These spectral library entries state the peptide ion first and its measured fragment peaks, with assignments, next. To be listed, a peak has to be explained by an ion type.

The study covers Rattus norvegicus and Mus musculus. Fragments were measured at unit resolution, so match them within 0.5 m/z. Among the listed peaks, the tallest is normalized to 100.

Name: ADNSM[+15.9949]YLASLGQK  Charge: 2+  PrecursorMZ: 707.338
332.19 27 (y3)
445.34 9 (y4)
518.34 10 (b5-NH3)
532.32 41 (y5)
533.32 11 (y5 iso1)
535.35 10 (b5)
585.44 10 (y6-H2O)
603.42 49 (y6)
604.54 12 (y6 iso1)
614.51 28 (y11++)
671.94 11 (y12++)
698.56 100 (parent-H2O++)
716.42 14 (y7)
794.39 13 (b7-NH3)
795.41 8 (b7-NH3 iso1)
811.49 9 (b7)
864.60 8 (b8-H2O)
865.48 11 (b8-NH3)
879.59 28 (y8)
882.50 11 (b8)
1064.61 17 (b10-H2O)
1082.59 14 (b10)
Confidence: 99%